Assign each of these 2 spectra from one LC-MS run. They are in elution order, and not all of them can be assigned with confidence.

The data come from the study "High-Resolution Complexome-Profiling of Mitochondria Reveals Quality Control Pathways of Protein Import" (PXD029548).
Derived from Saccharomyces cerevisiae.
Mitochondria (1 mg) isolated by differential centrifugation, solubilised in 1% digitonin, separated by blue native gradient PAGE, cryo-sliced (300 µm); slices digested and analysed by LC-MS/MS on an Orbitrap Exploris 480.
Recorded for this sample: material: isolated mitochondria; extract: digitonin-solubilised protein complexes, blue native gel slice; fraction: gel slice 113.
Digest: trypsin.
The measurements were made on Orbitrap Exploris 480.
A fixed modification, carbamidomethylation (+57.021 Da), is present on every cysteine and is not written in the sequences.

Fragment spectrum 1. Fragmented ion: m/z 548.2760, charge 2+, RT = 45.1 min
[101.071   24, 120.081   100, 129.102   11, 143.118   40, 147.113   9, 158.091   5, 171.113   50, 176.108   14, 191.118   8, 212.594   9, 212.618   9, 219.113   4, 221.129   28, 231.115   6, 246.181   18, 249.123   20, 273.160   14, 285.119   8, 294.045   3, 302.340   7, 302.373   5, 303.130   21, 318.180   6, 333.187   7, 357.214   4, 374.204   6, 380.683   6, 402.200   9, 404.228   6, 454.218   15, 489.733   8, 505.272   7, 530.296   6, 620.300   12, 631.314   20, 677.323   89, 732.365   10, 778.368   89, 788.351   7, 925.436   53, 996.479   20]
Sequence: VAFTGS(+27.99)TATGR (0.85)
PTMs: formylation on S6; Precursor error: +1.7 ppm; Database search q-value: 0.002; Protein match: Potassium-activated aldehyde dehydrogenase, mitochondrial (ALD4, P46367); Protein positions: 264-274; Taxon: Saccharomyces cerevisiae
Annotated peaks: 120.081: imm. F, 143.118: a(2), 158.091: y(1)-NH3, 171.113: b(2), 191.118: int(AF-CO), 219.113: int(AF), 221.129: int(FT-CO), 231.115: int(FT-H2O), 249.123: int(FT), 318.180: b(3), 333.187: y(3), 380.683: y(8)-H2O++, 404.228: y(4), 454.218: y(9)-H2O++, 489.733: y(10)-H2O++, 505.272: y(5), 620.300: y(6), 677.323: y(7), 778.368: y(8), 925.436: y(9), 996.479: y(10)

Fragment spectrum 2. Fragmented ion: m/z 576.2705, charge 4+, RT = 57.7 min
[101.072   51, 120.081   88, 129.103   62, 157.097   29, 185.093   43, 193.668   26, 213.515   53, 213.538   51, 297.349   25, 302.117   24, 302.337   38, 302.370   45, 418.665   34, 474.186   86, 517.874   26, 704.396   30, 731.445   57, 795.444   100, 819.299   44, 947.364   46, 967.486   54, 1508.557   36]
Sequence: (+27.99)-HGHNETDQPSFTQPLM(+15.99)YKK (0.35)
Annotated peaks: 101.072: imm. Q, 120.081: imm. F, 129.103: y(1)-H2O, 302.117: b(5)++, 474.186: b(4), 731.445: y(6)-CH4SO, 795.444: y(6), 819.299: b(7), 947.364: b(8)